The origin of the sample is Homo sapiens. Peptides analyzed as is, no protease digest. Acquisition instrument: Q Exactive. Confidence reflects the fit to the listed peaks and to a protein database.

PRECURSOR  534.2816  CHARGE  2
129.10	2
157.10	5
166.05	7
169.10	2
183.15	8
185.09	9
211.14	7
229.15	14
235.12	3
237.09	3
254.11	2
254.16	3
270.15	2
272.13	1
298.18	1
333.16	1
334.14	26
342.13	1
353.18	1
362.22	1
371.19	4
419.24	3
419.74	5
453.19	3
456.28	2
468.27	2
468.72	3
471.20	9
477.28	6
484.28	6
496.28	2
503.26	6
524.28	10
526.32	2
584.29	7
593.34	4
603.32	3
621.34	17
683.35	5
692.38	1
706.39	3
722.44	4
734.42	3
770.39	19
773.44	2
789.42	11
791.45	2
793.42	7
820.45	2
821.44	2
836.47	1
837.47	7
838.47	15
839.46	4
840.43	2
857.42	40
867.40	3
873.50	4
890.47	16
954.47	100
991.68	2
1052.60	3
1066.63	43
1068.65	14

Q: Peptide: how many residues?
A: It contains 10 residues.

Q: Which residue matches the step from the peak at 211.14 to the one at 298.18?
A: It works out to 87.04, which fits serine (S) (residue mass 87.03).

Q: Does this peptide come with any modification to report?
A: Yes, the peptide carries oxidation on M10.

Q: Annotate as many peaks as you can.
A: y1 166.05 | y2 237.09 | y3 334.14 | y4 471.20 | y5 584.29 | y6 683.35 | y7 770.39 | y8 857.42 | y9 954.47 | b2 211.14 | b3 298.18 | b5 484.28 | b7 734.42 | y3-CH4SO 270.15 | y4-H2O 453.19 | y8-CH4SO 793.42 | y9-CH4SO 890.47 | a2 183.15 | a5 456.28 | internal PS-CO 157.10 | internal PA 169.10 | internal PS 185.09 | internal HP 235.12 | internal PSS-H2O 254.11 | internal PSS 272.13 | internal PSSV 371.19 | internal IHPA 419.24 | internal PSSVIH 621.34

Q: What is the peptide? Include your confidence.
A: IPSSVIHPAM(+15.99) (confidence 99%)

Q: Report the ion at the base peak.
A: The ion y9 gives the peak at m/z 954.47; it corresponds to the last 9 residues (PSSVIHPAM), charge 1+.

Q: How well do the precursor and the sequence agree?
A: theoretical_mz=534.2813; error=+0.5 ppm.

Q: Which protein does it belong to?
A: Translation initiation factor eIF2B subunit delta (EIF2B4, Q9UI10), residues 198 to 207.